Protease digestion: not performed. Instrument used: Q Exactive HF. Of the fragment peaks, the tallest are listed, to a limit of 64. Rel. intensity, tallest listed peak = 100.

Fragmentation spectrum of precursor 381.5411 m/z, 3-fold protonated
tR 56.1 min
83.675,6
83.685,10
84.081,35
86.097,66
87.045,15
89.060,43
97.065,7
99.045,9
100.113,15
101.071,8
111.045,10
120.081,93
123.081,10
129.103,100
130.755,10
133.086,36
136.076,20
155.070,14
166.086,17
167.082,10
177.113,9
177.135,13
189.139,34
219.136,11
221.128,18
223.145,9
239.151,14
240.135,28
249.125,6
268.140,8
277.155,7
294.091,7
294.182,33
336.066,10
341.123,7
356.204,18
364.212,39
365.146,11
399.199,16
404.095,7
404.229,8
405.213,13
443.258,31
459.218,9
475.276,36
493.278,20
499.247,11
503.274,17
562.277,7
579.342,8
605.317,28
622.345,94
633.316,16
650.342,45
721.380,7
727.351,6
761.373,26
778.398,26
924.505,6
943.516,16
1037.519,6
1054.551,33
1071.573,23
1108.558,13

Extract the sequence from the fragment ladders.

The neutral mass is 1141.601 Da for the 3+ precursor at m/z 381.5411.

y series, C-terminal end first, starting from the mass of water plus a proton (19.018):
y1 166.086: +147.068 = F
y2 294.182: +128.096 = K
y4 493.278: +199.096 = possibly A + Q (order not shown)
y? 943.516: +450.238 = an unassigned stretch
y? 1071.573: +128.057 = Q
From the final y ion to the full peptide (MH+): 71.04 = A

b ions, from the N-terminus, starting at a proton (1.007):
b? 356.204: +355.197 = an unassigned stretch
b? 503.274: +147.070 = F
b? 650.342: +147.068 = F
b? 721.380: +71.038 = A
Between the last b ion and the whole peptide (MH+ - H2O): 403.22 = an unassigned stretch

Joining the ladders at b 356.204 and y 943.516: 156.10 = R
Joining the ladders at b 721.380 and y 294.182: 128.05 = Q

It matches AQRFFAQKF, which is 1141.603 Da by calculation.

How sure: 99%
Interpreted peaks: 84.081 is imm. K-NH3 | 101.071 is imm. Q | 120.081 is imm. F | 166.086 is y1 | 277.155 is y2-NH3 | 294.182 is y2 | 356.204 is b3 | 404.229 is y3-H2O | 405.213 is y3-NH3 | 475.276 is a4 | 493.278 is y4 | 503.274 is b4 | 622.345 is a5 | 633.316 is b5-NH3 | 650.342 is b5 | 721.380 is b6 | 943.516 is y7 | 1054.551 is y8-NH3 | 1071.573 is y8